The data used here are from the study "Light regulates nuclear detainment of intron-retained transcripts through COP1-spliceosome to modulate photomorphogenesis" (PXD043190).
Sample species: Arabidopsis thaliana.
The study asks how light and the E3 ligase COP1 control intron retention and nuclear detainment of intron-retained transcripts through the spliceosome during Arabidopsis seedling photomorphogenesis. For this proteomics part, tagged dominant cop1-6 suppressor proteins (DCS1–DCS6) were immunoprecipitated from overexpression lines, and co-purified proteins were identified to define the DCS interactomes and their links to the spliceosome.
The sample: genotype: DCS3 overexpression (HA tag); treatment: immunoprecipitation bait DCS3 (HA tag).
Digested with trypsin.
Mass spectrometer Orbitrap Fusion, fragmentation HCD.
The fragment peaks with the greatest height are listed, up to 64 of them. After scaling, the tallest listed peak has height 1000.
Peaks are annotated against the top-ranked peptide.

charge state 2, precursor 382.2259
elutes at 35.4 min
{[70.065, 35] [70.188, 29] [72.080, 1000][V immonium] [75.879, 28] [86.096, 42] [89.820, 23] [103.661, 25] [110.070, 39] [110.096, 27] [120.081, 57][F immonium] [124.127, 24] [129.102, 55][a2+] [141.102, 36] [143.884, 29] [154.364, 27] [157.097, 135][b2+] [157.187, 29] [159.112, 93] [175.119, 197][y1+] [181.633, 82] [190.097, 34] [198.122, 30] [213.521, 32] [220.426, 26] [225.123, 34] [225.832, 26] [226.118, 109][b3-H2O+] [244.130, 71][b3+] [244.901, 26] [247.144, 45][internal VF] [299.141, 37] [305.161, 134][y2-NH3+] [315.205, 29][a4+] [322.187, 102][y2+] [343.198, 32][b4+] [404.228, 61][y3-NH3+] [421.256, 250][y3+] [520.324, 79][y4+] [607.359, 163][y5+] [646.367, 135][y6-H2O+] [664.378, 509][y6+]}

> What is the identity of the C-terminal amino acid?
That is arginine (R).

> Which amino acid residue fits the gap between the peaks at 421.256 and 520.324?
Gap 99.068: valine (V), residue mass 99.068.

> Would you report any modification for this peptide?
No.

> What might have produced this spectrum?
VGSVVFR
Est. probability: 99%